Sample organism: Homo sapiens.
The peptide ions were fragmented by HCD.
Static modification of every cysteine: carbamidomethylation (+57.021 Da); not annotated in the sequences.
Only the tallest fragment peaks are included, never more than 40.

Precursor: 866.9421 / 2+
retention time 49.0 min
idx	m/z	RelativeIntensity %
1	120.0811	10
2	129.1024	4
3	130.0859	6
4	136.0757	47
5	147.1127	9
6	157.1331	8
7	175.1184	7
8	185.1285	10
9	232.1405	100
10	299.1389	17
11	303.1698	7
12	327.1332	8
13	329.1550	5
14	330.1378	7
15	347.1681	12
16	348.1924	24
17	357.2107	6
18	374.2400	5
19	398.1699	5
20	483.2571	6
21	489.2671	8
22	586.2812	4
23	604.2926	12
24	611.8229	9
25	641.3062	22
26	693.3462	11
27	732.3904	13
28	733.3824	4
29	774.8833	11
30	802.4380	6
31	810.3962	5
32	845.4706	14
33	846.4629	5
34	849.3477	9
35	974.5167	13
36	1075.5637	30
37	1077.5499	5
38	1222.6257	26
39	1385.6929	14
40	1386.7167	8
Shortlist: {"LAYYFTELKDDQVK": "99%"}
Molecular formula: C81H121N17O25
Calculated monoisotopic mass: 1731.8720 Da
Precursor error: -1.3 ppm
Cleavages seen: 12 of 13
Source protein: Hexokinase-1 (HK1, P19367)
Residues the ladder does not order: Q12-V13
Annotated peaks: 120.0811 = immonium F, 129.1024 = y1-H2O, 130.0859 = y1-NH3, 136.0757 = immonium Y, 147.1127 = y1, 157.1331 = a2, 185.1285 = b2, 299.1389 = int(YY-CO), 327.1332 = int(YY), 348.1924 = b3, 357.2107 = y3-NH3, 374.2400 = y3, 398.1699 = int(AYY), 489.2671 = y4, 586.2812 = y5-H2O, 604.2926 = y5, 611.8229 = y10++, 693.3462 = y11++, 732.3904 = y6, 774.8833 = y12++, 810.3962 = y13++, 845.4706 = y7, 974.5167 = y8, 1075.5637 = y9, 1222.6257 = y10, 1385.6929 = y11